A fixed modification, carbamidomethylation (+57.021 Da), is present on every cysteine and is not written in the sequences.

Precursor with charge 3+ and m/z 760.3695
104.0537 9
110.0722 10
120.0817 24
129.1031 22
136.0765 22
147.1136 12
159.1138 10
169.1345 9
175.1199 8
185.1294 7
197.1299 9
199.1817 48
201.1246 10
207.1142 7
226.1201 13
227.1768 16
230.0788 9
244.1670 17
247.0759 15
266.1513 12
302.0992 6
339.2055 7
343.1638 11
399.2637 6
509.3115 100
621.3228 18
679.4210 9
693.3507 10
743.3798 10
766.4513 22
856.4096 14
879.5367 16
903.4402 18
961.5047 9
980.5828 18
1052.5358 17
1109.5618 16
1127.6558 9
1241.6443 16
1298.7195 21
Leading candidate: MDIGVDYPFPQLPEKDVCR, fairly confident
Modifications: only the fixed ones
Explained intensity: 23%
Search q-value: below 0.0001
Organism: Candida albicans
Measured neutral mass: 2278.087 Da
Residues whose order the peaks leave open: M1-D2, I3-Y7, P8-F9, P10-L12, P13-C18
Marked peaks: 175.1199: y1, 903.4402: y7, 1241.6443: y10, 621.3228: y10++, 743.3798: y12++, 247.0759: b2, 339.2055: internal PQL, 104.0537: immonium M, 120.0817: immonium F, 136.0765: immonium Y

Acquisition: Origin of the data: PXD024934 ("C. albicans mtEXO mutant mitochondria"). Taxonomy: Candida albicans. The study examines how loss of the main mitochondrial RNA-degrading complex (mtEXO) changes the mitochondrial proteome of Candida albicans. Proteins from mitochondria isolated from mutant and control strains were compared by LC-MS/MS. The sample: material: isolated mitochondria; extract: FASP trypsin digest. Digestion of the proteins employed trypsin. Spectra were acquired by HCD fragmentation; the instrument was LTQ Orbitrap Elite.